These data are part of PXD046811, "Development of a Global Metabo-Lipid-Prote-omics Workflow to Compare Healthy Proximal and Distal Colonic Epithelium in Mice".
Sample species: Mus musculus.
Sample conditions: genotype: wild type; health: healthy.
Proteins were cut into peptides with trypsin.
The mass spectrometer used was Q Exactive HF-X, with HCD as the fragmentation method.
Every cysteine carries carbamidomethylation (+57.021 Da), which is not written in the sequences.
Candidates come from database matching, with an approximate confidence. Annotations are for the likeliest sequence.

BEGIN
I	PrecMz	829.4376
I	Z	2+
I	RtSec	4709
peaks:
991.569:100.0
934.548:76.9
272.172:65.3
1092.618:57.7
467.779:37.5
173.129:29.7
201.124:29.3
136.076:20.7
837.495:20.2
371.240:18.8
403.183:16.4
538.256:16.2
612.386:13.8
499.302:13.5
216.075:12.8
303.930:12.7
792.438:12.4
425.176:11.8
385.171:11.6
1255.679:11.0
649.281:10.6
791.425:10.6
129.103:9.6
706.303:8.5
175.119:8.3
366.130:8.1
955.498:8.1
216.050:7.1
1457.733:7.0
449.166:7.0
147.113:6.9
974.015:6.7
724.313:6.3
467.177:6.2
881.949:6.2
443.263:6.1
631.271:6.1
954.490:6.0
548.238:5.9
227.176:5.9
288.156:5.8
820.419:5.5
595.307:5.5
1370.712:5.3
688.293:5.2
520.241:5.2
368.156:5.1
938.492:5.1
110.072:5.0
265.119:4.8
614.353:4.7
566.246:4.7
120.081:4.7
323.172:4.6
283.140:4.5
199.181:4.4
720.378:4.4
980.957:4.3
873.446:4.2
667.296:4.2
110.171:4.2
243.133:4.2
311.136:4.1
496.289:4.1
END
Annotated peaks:
  175.12 y1+
  272.17 y2+
  371.24 y3+
  499.30 y4+
  612.39 y5+
  837.50 y7+
  934.55 y8+
  467.78 y8++
  991.57 y9+
  496.29 y9++
  1092.62 y10+
  1255.68 y11+
  1370.71 y12+
  1457.73 y13+
  201.12 b2+
  288.16 b3+
  403.18 b4+
  566.25 b5+
  667.30 b6+
  724.31 b7+
  385.17 b4-H2O+
  548.24 b5-H2O+
  649.28 b6-H2O+
  706.30 b7-H2O+
  173.13 a2+
  820.42 precursor-H2O++
  265.12 YT internal
  323.17 PPQ internal
  366.13 SDY internal
  467.18 SDYT internal
  136.08 immonium Y
Candidates:
1) SLSDYTGPPQLQVPR (confidence 90%)
Modified residues: none | Calculated monoisotopic mass: 1656.8471 Da | Precursor mass error: +8.1 ppm | Intensity explained: 73% | Cleavages seen: 12 of 14 | Source protein: Supervillin (Svil, Q8K4L3) | Position in protein: 508-522 | Protein's organism: Mus musculus | Precursor neutral mass: 1656.861 Da | Order taken from the database: S1-L2, P9-Q10